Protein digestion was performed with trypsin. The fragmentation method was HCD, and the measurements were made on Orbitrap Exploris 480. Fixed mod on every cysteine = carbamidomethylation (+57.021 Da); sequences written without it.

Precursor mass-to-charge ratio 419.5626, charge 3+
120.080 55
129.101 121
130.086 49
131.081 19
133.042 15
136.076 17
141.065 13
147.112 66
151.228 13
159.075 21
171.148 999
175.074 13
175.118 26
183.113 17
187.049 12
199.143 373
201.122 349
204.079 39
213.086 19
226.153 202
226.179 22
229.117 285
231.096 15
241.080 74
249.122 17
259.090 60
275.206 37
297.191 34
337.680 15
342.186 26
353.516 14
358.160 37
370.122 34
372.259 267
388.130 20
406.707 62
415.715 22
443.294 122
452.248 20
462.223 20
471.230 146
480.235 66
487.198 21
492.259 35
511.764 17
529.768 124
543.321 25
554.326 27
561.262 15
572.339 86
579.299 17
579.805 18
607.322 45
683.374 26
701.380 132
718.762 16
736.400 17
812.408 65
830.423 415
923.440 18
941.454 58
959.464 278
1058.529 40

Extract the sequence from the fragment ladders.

In neutral form, the 3+ precursor at m/z 419.5626 has a mass of 1255.666 Da.

y ladder, read from the C-terminal end, beginning with water plus a proton (19.018):
y1 147.112: +128.094 = K
y2 275.206: +128.094 = K
y3 372.259: +97.053 = P
y4 443.294: +71.035 = A
y5 572.339: +129.045 = E
y6 701.380: +129.041 = E
y7 830.423: +129.043 = E
y8 959.464: +129.041 = E
y9 1058.529: +99.065 = V
Gap from the last y ion to MH+: 198.14 = a mass that would fit V + V

From these steps alone: <gap 198.14>VEEEEAPKK.

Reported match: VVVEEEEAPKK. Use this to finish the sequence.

198.14: VV, 198.137 by calculation
Its calculated mass is 1255.666 Da, and the precursor gives 1255.666.

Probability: 0.99
Annotation: [(129.101, "y1-H2O"), (130.086, "y1-NH3"), (147.112, "y1"), (171.148, "a2"), (199.143, "b2"), (201.122, "VE-CO internal"), (226.153, "PK internal"), (229.117, "VE internal"), (231.096, "EE-CO internal"), (241.080, "EE-H2O internal"), (259.090, "EE internal"), (275.206, "y2"), (297.191, "APK internal"), (342.186, "y6-H2O(2+)"), (353.516, "y9(3+)"), (358.160, "VEE internal"), (372.259, "y3"), (406.707, "y7-H2O(2+)"), (415.715, "y7(2+)"), (443.294, "y4"), (471.230, "y8-H2O(2+)"), (480.235, "y8(2+)"), (487.198, "VEEE internal"), (529.768, "y9(2+)"), (554.326, "y5-H2O"), (572.339, "y5"), (579.299, "y10(2+)"), (579.805, "y10(2+) M+1"), (683.374, "y6-H2O"), (701.380, "y6"), (812.408, "y7-H2O"), (830.423, "y7"), (941.454, "y8-H2O"), (959.464, "y8"), (1058.529, "y9")]